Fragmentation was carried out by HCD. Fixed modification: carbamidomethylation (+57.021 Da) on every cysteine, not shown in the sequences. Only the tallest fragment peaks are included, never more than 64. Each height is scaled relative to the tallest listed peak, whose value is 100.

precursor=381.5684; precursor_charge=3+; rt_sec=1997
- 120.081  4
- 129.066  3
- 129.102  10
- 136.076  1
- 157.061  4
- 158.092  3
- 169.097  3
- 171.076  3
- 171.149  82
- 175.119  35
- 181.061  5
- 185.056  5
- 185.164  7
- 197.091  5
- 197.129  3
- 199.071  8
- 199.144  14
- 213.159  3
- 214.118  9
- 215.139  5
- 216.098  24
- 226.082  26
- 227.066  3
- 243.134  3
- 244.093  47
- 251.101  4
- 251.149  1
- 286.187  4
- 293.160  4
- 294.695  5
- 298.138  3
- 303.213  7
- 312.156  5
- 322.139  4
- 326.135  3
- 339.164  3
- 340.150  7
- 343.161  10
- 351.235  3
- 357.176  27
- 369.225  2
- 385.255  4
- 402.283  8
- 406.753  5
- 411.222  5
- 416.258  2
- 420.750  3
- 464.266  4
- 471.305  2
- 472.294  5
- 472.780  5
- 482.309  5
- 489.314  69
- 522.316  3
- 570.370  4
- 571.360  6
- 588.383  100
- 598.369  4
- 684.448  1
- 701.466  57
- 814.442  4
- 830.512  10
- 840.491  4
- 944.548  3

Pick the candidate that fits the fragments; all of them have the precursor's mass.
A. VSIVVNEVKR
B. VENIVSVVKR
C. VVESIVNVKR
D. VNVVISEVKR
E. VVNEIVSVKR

Answer E: VVNEIVSVKR. Matched fragment ions of the b and y series: 5 for A, 8 for B, 8 for C, 7 for D and 14 for E.

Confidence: 99%
Fragment assignments: y1 (175.12); y2 (303.21); y3 (402.28); y4 (489.31); y5 (588.38); y5++ (294.70); y6 (701.47); y6++ (351.24); y7 (830.51); y8 (944.55); y8++ (472.78); y9++ (522.32); b2 (199.14); b8 (840.49); y1-NH3 (158.09); y2-NH3 (286.19); y3-NH3 (385.26); y4-H2O (471.31); y4-NH3 (472.29); y5-H2O (570.37); y5-NH3 (571.36); y6-NH3 (684.45); y7-H2O++ (406.75); y8-NH3++ (464.27); a2 (171.15); IV-CO internal (185.16); IV internal (213.16); VN internal (214.12); EI-CO internal (215.14); NE-CO internal (216.10); NE-H2O internal (226.08); EI internal (243.13); NE internal (244.09); NEI-H2O internal (339.16); VNE internal (343.16); NEI internal (357.18)